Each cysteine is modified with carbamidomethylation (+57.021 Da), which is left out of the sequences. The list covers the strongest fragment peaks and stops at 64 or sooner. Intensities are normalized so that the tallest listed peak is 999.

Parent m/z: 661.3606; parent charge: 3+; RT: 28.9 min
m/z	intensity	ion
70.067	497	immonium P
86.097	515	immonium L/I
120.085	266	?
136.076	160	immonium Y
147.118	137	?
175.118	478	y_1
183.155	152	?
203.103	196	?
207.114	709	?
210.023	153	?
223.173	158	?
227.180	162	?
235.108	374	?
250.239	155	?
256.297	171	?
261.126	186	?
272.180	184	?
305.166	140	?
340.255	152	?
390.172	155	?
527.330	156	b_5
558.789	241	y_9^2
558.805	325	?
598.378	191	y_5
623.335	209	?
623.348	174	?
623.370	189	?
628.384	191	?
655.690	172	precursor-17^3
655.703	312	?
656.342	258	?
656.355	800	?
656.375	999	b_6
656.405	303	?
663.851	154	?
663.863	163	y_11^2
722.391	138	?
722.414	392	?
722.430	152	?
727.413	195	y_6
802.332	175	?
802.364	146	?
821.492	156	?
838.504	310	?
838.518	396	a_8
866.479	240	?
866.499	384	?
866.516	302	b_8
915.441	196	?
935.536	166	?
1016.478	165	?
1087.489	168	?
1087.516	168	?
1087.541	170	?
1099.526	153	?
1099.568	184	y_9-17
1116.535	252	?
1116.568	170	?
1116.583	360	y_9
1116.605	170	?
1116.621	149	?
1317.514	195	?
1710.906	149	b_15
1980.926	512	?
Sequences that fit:
* RVTGLEPIPYEELGRPR 0.90
Mods: none
Formula: C88H144N26O26
Monoisotopic mass: 1981.0745 Da
Mass error: -7.3 ppm
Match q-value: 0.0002
Neutral mass: 1981.060 Da
Residues whose order the peaks leave open: R1-L5, P7-I8, P9-E11, L13-R15

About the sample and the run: Sample organism: Streptomyces globisporus. Sample conditions: material: mycelium; setting: rhizosphere isolate of wild medicinal plants; medium: ISP-4 broth; time: 3 days growth; extract: intracellular proteins, tryptic digest. The sample was digested using trypsin. Spectra were acquired on TripleTOF 5600.